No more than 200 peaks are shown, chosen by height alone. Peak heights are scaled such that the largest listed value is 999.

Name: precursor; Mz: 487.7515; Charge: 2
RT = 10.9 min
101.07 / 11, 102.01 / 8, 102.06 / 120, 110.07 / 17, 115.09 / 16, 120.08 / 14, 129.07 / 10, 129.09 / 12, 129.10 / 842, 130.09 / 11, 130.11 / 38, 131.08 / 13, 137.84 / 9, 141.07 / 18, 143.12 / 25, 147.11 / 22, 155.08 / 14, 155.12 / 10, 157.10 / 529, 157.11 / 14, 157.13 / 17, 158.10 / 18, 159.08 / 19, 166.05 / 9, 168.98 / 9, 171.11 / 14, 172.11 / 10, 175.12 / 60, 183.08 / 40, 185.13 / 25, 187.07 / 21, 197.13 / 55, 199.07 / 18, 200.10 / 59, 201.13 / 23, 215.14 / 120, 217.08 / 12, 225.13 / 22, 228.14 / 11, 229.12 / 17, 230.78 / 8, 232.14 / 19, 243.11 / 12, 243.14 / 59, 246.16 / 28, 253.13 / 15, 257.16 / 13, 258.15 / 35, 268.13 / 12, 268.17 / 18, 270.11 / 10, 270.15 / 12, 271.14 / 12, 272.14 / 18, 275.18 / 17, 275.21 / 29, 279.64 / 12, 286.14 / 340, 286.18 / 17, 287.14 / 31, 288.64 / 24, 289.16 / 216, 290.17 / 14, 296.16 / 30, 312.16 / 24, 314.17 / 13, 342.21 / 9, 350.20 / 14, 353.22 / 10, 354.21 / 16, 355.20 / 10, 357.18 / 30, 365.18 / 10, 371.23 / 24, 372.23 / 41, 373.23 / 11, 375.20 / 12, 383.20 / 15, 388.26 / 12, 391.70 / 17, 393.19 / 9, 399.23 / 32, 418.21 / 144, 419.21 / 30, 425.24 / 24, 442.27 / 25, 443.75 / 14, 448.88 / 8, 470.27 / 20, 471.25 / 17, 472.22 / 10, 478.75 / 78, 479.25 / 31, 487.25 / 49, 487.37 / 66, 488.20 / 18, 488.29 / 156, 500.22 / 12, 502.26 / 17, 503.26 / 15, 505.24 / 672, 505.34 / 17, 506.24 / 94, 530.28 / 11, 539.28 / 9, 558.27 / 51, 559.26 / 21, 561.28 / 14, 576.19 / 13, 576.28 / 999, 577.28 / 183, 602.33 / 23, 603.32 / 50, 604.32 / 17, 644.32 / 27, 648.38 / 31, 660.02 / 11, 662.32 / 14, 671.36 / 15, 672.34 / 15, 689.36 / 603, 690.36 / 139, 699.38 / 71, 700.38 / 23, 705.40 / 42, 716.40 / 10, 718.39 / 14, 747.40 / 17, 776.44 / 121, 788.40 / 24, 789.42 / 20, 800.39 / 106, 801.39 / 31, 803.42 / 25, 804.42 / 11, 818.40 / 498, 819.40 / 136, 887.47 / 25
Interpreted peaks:
m/z 102.06: immonium E
m/z 129.10: a2
m/z 130.11: a2 iso1
m/z 131.08: int(AS-CO)
m/z 141.07: int(AS-H2O)
m/z 157.10: b2
m/z 157.13: int(LA-CO)
m/z 158.10: b2 iso1
m/z 159.08: int(AS)
m/z 175.12: y1
m/z 185.13: int(LA)
m/z 187.07: int(EG)
m/z 199.07: int(SE-H2O)
m/z 201.13: int(VE-CO)
m/z 215.14: int(EL-CO)
m/z 217.08: int(SE)
m/z 225.13: int(EL-H2O)
m/z 229.12: int(VE)
m/z 232.14: y2
m/z 243.14: int(EL)
m/z 253.13: y5 2+
m/z 258.15: a3
m/z 268.13: b3-H2O
m/z 272.14: y3-NH3
m/z 279.64: y6-H2O 2+
m/z 286.14: b3
m/z 287.14: b3 iso1
m/z 288.64: y6 2+
m/z 289.16: y3
m/z 290.17: y3 iso1
m/z 296.16: int(ELA-H2O)
m/z 314.17: int(ELA)
m/z 342.21: int(VEL)
m/z 371.23: a4
m/z 399.23: b4
m/z 418.21: y4
m/z 419.21: y4 iso1
m/z 442.27: a5
m/z 470.27: b5
m/z 478.75: parent-H2O 2+
m/z 479.25: parent-H2O 2+ iso1
m/z 505.24: y5
m/z 506.24: y5 iso1
m/z 539.28: b6-H2O
m/z 558.27: y6-H2O
m/z 576.28: y6
m/z 577.28: y6 iso1
m/z 671.36: y7-H2O
m/z 689.36: y7
m/z 690.36: y7 iso1
m/z 818.40: y8
m/z 819.40: y8 iso1
Peptide call: GVELASEGGR (confidence 99%)
PTMs: none
Precursor error: +5.7 ppm
Share of listed intensity explained: 76%
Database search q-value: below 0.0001
Protein: Phosphomethylpyrimidine synthase (C3Y92_06490, A0A4P6HJ78)
Residues: 172-181
Neutral mass: 973.488 Da
Probably co-isolated: AQAGPYLQK/2 at m/z 488.27, with y1 147.11, b2 200.10, b3 271.14, y3 388.26, y5 648.38, y6 705.40, y7 776.44

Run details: Recorded for this sample: material: cells; genotype: wild type; treatment: electron donor: ethanol; dose: 20 mM; medium: sulfate basal medium with cobalt and vitamin B12; time: mid-exponential phase. Protein cleavage by trypsin. Instrument = Orbitrap Exploris 480; fragmentation = HCD.